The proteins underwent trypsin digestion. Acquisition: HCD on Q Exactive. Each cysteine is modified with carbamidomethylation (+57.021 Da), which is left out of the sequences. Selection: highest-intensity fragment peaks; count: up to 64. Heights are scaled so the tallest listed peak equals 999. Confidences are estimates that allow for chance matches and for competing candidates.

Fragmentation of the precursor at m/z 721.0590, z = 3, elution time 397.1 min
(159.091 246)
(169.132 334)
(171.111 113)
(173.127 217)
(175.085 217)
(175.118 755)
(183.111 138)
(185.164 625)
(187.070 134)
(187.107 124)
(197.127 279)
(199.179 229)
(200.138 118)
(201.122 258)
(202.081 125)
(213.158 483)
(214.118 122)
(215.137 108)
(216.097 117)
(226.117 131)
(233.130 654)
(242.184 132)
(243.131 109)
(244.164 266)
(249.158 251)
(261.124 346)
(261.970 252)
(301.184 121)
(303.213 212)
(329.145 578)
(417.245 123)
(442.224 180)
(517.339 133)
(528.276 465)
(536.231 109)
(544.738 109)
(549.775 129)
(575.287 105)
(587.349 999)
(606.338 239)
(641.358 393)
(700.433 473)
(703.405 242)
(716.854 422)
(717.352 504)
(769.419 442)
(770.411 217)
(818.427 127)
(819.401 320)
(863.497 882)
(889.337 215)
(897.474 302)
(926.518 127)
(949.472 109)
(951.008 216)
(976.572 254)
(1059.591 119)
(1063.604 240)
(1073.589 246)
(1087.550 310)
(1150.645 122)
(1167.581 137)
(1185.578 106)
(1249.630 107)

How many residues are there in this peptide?
18 residues in total.

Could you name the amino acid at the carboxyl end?
That is arginine (R).

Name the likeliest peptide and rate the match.
RLEELQQNSSIYLGLIER
Est. probability: 99%

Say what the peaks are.
175.12: y(1) | 417.25: y(3) | 528.28: b(4) | 549.78: b(9)²⁺ | 587.35: y(5) | 641.36: b(5) | 700.43: y(6) | 769.42: b(6) | 863.50: y(7) | 897.47: b(7) | 976.57: y(8) | 1063.60: y(9) | 1150.65: y(10) | 1167.58: b(10)-H2O | 1185.58: b(10)

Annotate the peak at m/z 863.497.
The peak at m/z 863.497 is assigned to y(7), which represents the last 7 residues (YLGLIER), charge 1+.

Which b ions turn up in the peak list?
b4, b5, b6, b7, b9 and b10.

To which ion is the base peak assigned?
m/z 587.349 corresponds to y(5), i.e. the last 5 residues (GLIER), charge 1+.

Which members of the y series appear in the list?
y1, y3, y5, y6, y7, y8, y9 and y10.